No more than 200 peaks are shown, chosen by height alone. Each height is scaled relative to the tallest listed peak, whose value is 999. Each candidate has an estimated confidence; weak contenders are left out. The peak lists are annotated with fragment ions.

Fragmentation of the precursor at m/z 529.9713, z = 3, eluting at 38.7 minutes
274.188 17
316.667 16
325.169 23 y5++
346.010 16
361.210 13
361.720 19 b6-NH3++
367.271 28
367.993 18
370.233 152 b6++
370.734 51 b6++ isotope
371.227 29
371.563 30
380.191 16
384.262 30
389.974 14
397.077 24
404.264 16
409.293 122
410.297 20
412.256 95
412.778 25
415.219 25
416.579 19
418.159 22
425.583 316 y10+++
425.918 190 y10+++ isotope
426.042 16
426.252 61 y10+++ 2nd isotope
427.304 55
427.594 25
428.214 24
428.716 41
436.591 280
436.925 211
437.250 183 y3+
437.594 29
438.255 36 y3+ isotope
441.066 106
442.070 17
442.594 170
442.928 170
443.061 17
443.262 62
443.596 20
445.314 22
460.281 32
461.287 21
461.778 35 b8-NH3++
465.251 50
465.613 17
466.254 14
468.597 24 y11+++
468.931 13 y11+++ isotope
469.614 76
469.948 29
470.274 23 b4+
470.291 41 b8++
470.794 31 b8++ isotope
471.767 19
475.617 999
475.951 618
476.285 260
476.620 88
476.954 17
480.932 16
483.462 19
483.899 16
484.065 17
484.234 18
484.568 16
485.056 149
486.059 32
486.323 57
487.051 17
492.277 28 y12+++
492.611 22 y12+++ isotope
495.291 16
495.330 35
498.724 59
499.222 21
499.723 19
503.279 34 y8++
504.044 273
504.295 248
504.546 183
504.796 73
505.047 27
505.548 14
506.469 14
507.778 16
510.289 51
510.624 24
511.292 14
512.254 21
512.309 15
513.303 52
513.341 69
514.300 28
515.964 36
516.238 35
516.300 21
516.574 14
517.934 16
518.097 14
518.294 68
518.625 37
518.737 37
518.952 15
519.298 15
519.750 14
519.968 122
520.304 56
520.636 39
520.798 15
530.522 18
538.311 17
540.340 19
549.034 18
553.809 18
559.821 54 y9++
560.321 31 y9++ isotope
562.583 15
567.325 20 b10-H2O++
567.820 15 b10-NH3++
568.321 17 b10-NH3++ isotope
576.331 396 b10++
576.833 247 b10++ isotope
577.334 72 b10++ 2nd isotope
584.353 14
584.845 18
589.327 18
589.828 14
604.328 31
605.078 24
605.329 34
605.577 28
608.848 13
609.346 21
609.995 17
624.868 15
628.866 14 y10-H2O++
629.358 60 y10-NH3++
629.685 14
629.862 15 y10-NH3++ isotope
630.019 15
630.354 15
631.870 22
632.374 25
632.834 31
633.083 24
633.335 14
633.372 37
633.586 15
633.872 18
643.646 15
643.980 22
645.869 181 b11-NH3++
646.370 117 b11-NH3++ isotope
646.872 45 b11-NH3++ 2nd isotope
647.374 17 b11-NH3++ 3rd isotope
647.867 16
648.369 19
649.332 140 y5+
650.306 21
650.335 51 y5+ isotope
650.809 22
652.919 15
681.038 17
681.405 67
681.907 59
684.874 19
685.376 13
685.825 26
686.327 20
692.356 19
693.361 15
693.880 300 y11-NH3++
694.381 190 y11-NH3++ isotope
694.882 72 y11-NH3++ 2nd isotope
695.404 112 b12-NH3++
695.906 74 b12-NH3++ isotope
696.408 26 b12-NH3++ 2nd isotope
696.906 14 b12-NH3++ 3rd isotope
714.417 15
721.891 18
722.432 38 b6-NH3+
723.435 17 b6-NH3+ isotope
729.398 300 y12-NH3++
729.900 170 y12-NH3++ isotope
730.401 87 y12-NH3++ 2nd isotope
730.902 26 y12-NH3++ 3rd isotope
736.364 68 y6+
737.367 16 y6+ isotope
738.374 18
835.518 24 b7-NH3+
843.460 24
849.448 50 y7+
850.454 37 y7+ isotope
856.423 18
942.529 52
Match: LAERLRISPDRVY
Certainty: 99%
Calculated mass: 1586.8893 Da
Intensity explained: 37%
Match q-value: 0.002
From protein: Macrophage migration inhibitory factor (MIF, P14174)
Residues: 84-96
Protein's organism: Homo sapiens
Order not fixed by the main ion series: P9-D10, R11-Y13

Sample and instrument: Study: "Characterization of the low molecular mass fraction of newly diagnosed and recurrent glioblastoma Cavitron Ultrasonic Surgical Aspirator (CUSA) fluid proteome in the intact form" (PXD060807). In terms of species, the sample is from Homo sapiens. Experimental condition: material: CUSA fluid from tumor core; clinical group: recurrent glioblastoma; extract: <10 kDa filtrate, intact peptides (FASP); pooling: pooled across patients. The peptides were not produced by a protease digestion step. Data were collected on LTQ Orbitrap Elite.